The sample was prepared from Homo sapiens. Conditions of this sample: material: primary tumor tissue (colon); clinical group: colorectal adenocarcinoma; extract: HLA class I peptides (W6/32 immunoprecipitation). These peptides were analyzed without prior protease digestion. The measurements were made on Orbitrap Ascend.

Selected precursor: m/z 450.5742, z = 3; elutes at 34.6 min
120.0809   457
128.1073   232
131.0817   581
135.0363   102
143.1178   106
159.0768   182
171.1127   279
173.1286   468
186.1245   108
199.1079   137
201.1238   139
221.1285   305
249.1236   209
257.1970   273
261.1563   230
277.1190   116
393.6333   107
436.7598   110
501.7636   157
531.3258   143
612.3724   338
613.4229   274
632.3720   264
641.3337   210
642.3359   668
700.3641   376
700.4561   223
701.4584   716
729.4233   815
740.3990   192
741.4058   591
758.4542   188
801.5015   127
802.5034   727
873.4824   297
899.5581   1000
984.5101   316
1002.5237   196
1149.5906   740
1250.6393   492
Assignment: VTFEDQQKINK, probability 99%
Backbone bonds with an ion: 6 of 10
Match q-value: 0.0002
Taxon: Homo sapiens
Order not fixed by the main ion series: Q6-I9, N10-K11
Peak identities: 120.08 (immonium F); 131.08 (y(2)^2); 173.13 (a(2)); 201.12 (b(2)); 261.16 (y(2)); 501.76 (y(8)^2); 758.45 (y(6)); 873.48 (y(7)); 984.51 (y(8)-H2O); 1002.52 (y(8)); 1149.59 (y(9)); 1250.64 (y(10))